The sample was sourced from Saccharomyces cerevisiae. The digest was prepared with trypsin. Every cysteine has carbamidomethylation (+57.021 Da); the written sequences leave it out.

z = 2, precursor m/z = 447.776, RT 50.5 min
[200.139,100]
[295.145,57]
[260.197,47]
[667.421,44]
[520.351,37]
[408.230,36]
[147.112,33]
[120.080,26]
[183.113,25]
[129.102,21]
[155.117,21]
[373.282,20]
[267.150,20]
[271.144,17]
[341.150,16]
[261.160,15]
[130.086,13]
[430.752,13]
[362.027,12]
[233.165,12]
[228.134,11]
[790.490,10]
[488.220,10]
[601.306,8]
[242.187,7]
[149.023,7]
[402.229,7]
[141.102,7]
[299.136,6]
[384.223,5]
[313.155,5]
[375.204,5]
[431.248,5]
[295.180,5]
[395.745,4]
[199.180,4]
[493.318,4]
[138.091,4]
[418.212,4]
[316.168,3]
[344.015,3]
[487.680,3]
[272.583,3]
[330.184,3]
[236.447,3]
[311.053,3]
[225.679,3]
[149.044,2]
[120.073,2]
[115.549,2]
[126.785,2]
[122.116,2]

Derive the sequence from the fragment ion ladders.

Neutral precursor mass: 893.537 Da, from m/z 447.776 at charge 2+.

y ions: C-terminus first, starting mass water plus a proton (19.018):
y1 147.112: +128.094 = K
y2 260.197: +113.085 = L/I
y3 373.282: +113.085 = L/I
y4 520.351: +147.069 = F
y5 667.421: +147.070 = F
Beyond the last y ion, up to the whole peptide (MH+): 227.12 = possibly A + R, or L/I + N, or Q + V (order not shown)

b-ion ladder, read starting at the N-terminus, from a single proton (1.007):
b2 228.134: +227.127 = possibly A + R, or L/I + N, or Q + V (order not shown)
b3 375.204: +147.070 = F

What the steps support is <gap 227.127>FFLLK; they leave the rest open. Mass does not tell L from I, so L stands for either.

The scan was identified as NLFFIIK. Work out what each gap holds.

NL weighs 227.127, for the gap of 227.127.
Calculated mass 893.537 Da; observed 893.537 Da.

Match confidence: 99%
Fragment matches: y1 147.112 | y2 260.197 | y3 373.282 | y4 520.351 | y5 667.421 | b2 228.134 | b3 375.204 | y1-H2O 129.102 | y1-NH3 130.086 | y2-H2O 242.187 | a2 200.139 | int(LF-CO) 233.165 | int(LF) 261.160 | int(FF-CO) 267.150 | int(FF) 295.145 | int(LFF) 408.230 | imm F 120.080